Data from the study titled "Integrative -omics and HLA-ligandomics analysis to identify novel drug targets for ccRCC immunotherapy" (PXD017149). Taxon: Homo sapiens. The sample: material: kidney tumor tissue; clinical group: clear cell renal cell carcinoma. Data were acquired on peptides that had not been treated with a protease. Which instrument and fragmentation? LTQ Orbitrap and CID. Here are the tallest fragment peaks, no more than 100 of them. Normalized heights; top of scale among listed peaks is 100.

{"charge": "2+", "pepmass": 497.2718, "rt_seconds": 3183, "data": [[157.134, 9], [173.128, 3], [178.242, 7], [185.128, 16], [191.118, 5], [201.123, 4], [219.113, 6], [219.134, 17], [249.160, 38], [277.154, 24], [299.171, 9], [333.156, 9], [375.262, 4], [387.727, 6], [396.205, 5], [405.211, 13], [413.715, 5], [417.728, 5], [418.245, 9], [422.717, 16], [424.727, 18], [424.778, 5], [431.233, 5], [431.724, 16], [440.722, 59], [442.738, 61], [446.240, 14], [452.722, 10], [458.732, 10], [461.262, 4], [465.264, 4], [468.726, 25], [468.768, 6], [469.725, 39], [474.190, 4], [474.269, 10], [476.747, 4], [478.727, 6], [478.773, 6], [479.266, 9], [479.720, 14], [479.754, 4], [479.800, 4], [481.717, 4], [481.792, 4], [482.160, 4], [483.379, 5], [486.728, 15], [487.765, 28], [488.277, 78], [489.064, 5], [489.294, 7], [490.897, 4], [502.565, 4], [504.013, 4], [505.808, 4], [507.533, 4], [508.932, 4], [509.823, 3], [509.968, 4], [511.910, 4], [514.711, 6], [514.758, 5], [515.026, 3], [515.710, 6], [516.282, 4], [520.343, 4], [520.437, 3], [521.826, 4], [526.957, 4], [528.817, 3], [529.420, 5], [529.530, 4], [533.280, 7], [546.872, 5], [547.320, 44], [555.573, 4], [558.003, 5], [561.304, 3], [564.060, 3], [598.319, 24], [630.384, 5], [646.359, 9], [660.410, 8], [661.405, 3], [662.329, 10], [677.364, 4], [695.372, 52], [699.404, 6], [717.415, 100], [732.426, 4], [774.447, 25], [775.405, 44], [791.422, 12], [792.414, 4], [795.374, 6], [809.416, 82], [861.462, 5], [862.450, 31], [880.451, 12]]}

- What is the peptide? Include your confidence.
  LANPHELSL (99%)

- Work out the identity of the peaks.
  y7 = 809.416 | y6 = 695.372 | b7 = 775.405 | y5 = 598.319 | y2 = 219.134 | b8-H2O²⁺ = 422.717 | b8²⁺ = 431.724 | b2 = 185.128 | y7²⁺ = 405.211 | y8 = 880.451 | b6 = 662.329 | b3 = 299.171 | a2 = 157.134 | b5 = 533.280 | y7-H2O²⁺ = 396.205 | y2-H2O = 201.123 | y6-H2O = 677.364 | y4 = 461.262

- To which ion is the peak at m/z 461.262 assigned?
  mz=461.262; ion=y4; description=the last 4 residues (ELSL), charge 1+

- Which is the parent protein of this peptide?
  Protein DDI1 homolog 2 (DDI2, Q5TDH0), residues 143 to 151.

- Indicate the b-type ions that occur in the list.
  b2, b3, b5, b6, b7 and b8.